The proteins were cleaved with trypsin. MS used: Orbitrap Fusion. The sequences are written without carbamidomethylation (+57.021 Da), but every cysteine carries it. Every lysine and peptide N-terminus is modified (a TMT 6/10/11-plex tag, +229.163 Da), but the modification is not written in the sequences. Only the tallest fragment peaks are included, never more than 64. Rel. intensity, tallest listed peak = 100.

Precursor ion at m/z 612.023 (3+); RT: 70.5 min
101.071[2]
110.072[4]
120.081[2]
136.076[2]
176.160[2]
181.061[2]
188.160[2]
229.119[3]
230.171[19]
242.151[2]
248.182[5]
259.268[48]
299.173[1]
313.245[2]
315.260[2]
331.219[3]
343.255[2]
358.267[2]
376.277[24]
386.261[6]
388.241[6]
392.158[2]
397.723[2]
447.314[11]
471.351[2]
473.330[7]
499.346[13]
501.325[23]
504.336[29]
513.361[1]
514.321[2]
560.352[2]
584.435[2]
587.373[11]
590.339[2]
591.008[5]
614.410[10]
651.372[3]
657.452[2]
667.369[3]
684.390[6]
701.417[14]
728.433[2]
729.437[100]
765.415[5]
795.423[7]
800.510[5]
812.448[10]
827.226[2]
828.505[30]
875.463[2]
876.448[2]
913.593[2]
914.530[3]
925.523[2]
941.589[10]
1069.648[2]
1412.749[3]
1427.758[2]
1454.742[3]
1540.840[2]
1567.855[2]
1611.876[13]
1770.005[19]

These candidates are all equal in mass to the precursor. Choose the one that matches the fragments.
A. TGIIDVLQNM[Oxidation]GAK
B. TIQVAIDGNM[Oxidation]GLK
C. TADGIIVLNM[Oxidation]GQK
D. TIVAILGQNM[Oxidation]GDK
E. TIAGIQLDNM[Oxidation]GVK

(A)
b and y ions that find a matching peak: 14 for A, 2 for B, 3 for C, 3 for D and 2 for E.

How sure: firm
Peak annotations: 376.277 [y1+]; 447.314 [y2+]; 504.336 [y3+]; 651.372 [y4+]; 765.415 [y5+]; 667.369 [y10++]; 331.219 [b1+]; 388.241 [b2+]; 501.325 [b3+]; 614.410 [b4+]; 729.437 [b5+]; 828.505 [b6+]; 941.589 [b7+]; 1069.648 [b8+]; 358.267 [y1-H2O+]; 587.373 [y4-CH4SO+]; 701.417 [y5-CH4SO+]; 876.448 [y6-NH3+]; 473.330 [a3+]; 800.510 [a6+]; 913.593 [a7+]; 229.119 [int(ID)]; 242.151 [int(LQ)]; 101.071 [imm(Q)]; 230.171 [whole tag]